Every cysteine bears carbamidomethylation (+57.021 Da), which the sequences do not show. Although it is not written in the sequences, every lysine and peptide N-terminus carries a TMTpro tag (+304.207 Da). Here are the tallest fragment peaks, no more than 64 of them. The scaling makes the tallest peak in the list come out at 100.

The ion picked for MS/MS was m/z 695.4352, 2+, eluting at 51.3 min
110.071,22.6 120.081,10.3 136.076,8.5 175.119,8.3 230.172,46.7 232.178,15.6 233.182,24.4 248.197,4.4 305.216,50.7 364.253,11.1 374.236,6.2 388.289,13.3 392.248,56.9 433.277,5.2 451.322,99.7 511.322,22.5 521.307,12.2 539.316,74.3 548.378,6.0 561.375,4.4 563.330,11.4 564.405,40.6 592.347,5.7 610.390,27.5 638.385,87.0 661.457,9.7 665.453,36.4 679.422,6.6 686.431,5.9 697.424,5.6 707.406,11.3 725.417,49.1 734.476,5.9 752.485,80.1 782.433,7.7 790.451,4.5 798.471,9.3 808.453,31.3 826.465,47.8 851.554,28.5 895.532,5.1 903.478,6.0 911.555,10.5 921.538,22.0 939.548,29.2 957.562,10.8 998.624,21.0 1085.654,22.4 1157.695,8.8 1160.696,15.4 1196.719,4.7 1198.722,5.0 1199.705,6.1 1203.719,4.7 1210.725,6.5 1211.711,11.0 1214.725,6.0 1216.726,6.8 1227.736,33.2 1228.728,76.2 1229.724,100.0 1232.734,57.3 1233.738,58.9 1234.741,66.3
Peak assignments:
- 451.322: y1
- 638.385: b3
- 752.485: y4
- 539.316: b2
- 392.248: b1
- 305.216: intact tag
- 725.417: b4
- 826.465: b5
- 564.405: y2
- 665.453: y3
- 808.453: b5-H2O
- 939.548: b6
- 851.554: y5
- 610.390: a3
- 511.322: a2
- 921.538: b6-H2O
- 998.624: y6
- 521.307: b2-H2O
- 707.406: b4-H2O
- 364.253: a1
- 911.555: a6
- 120.081: F immonium
- 798.471: a5
- 734.476: y4-H2O
- 686.431: precursor-H2O++
- 697.424: a4
Potential peptides:
- SFVSTLK (confidence 0.99)
PTMs: only the fixed ones; Monoisotopic mass: 1388.8524 Da; Mass error: +2.4 ppm; Share of listed intensity explained: 55%; Order not fixed by the main ion series: none

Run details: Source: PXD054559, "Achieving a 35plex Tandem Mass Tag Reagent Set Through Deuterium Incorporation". Organism of origin: Homo sapiens. Sample conditions: material: cells. The peptides result from digestion with trypsin. Fragmentation type: HCD.